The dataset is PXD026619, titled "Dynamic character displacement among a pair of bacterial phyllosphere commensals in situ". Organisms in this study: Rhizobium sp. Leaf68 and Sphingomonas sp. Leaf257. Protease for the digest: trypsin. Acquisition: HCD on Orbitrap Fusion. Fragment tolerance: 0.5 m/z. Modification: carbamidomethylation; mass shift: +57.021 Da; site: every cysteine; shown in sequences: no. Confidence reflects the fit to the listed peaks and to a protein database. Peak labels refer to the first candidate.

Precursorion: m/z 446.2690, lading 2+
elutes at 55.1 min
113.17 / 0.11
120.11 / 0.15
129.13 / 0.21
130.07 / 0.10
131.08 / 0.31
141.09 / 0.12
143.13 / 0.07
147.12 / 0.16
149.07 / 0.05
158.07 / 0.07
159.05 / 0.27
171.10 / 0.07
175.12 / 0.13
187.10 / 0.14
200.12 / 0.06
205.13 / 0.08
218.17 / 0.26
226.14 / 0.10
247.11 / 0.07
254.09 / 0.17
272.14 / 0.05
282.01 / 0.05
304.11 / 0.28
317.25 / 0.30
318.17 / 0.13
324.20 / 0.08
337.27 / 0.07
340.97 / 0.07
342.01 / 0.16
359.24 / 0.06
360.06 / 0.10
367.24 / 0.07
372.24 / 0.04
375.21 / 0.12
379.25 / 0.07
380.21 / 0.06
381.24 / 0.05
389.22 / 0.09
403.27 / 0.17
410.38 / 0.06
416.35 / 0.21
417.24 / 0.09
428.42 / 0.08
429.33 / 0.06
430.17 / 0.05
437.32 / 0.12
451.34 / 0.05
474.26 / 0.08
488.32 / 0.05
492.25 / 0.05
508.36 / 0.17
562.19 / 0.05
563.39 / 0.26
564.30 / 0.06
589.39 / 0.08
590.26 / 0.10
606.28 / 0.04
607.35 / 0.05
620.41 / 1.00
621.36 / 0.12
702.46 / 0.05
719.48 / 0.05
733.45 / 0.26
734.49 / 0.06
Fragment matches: 620.41 -> y6; 131.08 -> a2; 317.25 -> y3; 159.05 -> b2; 218.17 -> y2; 733.45 -> y7; 563.39 -> y5; 416.35 -> y4; 129.13 -> y1-18; 254.09 -> b3-18; 147.12 -> y1; 120.11 -> F immonium; 141.09 -> b2-18; 437.32 -> parent-18(2+); 621.36 -> y6 M+1; 417.24 -> y4 M+1; 367.24 -> y7(2+); 734.49 -> y7 M+1; 564.30 -> y5 M+1; 200.12 -> y2-18; 272.14 -> b3
Possible identities:
1) GTLGFVVAK (99%)
Modified residues: none; Calculated monoisotopic mass: 890.5226 Da; Share of listed intensity explained: 54%; Order not shown by the fragments: G1-T2